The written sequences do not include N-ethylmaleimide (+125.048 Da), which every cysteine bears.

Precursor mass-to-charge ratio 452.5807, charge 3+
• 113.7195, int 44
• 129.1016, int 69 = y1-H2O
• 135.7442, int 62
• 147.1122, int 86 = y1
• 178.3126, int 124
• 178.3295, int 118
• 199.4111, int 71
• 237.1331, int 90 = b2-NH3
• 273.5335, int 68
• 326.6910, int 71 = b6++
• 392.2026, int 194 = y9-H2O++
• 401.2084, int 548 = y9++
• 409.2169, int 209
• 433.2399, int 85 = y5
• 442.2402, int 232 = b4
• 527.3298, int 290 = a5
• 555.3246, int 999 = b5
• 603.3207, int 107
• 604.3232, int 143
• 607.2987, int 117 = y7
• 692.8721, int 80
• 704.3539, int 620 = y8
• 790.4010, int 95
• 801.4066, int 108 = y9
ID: RPSTLPPSSASGAK
Estimated probability: 90%
Formula: C57H98N18O20
Precursor error: -0.2 ppm
Share of listed intensity explained: 76%
Taxon: Rhodotorula toruloides

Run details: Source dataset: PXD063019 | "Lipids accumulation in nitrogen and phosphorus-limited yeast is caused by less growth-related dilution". Species listed for the study: Yarrowia lipolytica and Rhodotorula toruloides. Experimental condition: strain: IFO0880; material: cells; method: label-free data-dependent acquisition, Orbitrap Fusion Lumos. Protease for the digest: trypsin. The fragments were produced by HCD.